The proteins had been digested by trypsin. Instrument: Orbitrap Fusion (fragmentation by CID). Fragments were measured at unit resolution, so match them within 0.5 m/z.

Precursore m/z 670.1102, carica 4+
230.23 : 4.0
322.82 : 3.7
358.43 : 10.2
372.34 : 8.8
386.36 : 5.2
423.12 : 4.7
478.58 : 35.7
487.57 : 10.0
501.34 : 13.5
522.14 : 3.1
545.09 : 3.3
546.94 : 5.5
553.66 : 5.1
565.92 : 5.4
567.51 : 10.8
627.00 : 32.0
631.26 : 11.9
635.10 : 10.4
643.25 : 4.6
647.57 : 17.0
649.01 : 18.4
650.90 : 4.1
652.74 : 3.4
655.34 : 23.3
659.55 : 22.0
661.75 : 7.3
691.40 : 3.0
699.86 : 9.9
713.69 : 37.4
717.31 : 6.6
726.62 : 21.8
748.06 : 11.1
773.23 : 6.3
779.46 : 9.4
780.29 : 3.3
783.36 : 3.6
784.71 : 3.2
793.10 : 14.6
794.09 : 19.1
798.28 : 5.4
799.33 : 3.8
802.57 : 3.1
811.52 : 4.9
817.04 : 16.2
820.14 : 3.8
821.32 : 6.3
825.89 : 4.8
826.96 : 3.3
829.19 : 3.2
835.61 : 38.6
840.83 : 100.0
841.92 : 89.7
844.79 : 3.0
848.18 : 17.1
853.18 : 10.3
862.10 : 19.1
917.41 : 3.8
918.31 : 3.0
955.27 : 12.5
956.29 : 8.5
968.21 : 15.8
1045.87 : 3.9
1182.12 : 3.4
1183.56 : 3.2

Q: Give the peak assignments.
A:
| m/z | ion |
|---|---|
| 501.34 | y4+ |
| 478.58 | y6++ |
| 546.94 | y7++ |
| 627.00 | y8++ |
| 691.40 | y9++ |
| 773.23 | y10++ |
| 917.41 | y12++ |
| 968.21 | y13++ |
| 322.82 | b2++ |
| 372.34 | b3++ |
| 487.57 | b5++ |
| 567.51 | b6++ |
| 649.01 | b7++ |
| 713.69 | b8++ |
| 862.10 | b10++ |
| 835.61 | b15+++ |
| 726.62 | b12+++ or b3-NH3+ |
| 853.18 | y11++ or b10-H2O++ |

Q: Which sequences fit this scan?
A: (+229.16)-K(+229.16)GVTEC(+57.02)YEC(+57.02)HPK(+229.16)PTQR
Estimated probability: 0.99
Lower-ranked matches: none

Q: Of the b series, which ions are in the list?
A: b2, b3, b5, b6, b7, b8, b10 and b15.

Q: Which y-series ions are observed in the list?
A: y4, y6, y7, y8, y9, y10, y12 and y13.

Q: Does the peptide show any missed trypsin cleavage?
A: 1 missed, following K1.

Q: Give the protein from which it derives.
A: SUMO-activating enzyme subunit 2 (UBA2, Q9UBT2), residues 153 to 168.